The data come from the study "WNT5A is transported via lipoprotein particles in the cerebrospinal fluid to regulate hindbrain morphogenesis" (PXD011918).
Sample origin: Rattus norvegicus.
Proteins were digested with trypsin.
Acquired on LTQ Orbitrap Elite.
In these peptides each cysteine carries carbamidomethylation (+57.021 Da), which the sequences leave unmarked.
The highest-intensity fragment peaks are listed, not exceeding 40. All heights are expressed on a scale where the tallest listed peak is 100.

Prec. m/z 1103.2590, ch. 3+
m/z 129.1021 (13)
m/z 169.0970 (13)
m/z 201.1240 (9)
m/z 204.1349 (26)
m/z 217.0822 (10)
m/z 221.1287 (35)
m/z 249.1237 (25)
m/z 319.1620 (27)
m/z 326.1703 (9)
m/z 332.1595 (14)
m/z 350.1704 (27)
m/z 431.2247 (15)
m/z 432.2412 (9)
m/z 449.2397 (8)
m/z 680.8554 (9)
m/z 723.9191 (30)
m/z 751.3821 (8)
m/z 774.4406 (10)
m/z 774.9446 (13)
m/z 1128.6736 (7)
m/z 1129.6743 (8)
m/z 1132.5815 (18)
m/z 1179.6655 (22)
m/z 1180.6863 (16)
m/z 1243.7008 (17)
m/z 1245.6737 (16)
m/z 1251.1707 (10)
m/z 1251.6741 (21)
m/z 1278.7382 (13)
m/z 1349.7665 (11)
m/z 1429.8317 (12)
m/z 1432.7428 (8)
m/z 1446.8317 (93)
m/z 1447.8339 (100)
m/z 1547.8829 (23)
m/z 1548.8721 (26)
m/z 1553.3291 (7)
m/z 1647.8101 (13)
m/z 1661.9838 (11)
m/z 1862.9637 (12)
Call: TFTVTEKPEVIDASELTPAVTTYK[Carbamyl]LVINGK [outside chance]
Annotated peaks:
1447.83: y13 M+1
1446.83: y13
221.13: a2
723.92: y13^2
350.17: b3
204.13: y2
249.12: b2
1547.88: y14
1179.67: y10
1251.67: y23^2 M+1
1132.58: b10
1245.67: b11
431.22: b4-H2O
332.16: b3-H2O
129.10: y1-H2O
1278.74: y11
169.10: internal-PA
1647.81: b15
774.94: y14^2 M+1
1349.77: y12
774.44: y14^2
217.08: internal-SE
1251.17: y23^2
201.12: internal-TV
680.86: b12^2
326.17: internal-PEV
751.38: b14-NH3^2
449.24: b4